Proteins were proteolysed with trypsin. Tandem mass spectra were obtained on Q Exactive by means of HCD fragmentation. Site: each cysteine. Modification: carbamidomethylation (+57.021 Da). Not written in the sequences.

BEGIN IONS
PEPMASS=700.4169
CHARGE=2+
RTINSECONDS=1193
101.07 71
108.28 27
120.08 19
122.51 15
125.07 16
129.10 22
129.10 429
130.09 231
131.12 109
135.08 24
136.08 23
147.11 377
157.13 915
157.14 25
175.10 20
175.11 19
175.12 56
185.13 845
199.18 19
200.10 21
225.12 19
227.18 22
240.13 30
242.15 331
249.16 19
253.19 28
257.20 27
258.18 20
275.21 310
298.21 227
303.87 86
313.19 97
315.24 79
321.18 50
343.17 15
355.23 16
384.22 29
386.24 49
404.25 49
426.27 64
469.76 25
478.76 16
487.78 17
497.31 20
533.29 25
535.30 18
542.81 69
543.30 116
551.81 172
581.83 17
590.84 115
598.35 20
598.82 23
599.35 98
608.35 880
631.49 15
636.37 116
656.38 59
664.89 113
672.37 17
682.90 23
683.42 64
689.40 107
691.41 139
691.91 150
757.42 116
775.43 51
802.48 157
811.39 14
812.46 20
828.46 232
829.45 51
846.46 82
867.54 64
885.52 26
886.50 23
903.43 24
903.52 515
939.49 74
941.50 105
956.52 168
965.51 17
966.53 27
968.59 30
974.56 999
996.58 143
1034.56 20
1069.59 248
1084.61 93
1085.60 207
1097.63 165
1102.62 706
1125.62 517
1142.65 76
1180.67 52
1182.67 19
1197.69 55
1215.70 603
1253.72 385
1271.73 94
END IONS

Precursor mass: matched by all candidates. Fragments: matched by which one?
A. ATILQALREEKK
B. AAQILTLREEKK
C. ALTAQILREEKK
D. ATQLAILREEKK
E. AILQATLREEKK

AILQATLREEKK, listed as E. Count the b and y ions that match: 12 for A, 15 for B, 15 for C, 12 for D and 23 for E.

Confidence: 99%
Fragment matches: 101.07 immonium Q, 129.10 y1-18, 130.09 y1-17, 147.11 y1, 157.13 a2, 185.13 b2, 199.18 int IL-28, 200.10 int QA, 227.18 int IL, 242.15 int LQ, 257.20 y2-18, 258.18 y2-17, 275.21 y2, 298.21 b3, 313.19 int LQA, 355.23 int ILQ, 386.24 y3-18, 404.25 y3, 426.27 b4, 487.78 y8^2, 497.31 b5, 533.29 y4, 542.81 y9-18^2, 543.30 y9-17^2, 551.81 y9^2, 598.35 b6, 599.35 y10-18^2, 608.35 y10^2, 656.38 y11-17^2, 664.89 y11^2, 672.37 y5-17, 689.40 y5, 691.41 precursor-18^2, 691.91 precursor-17^2, 802.48 y6, 867.54 b8, 885.52 y7-18, 886.50 y7-17, 903.52 y7, 968.59 a9, 974.56 y8, 996.58 b9, 1084.61 y9-18, 1085.60 y9-17, 1097.63 a10, 1102.62 y9, 1125.62 b10, 1197.69 y10-18, 1215.70 y10, 1253.72 b11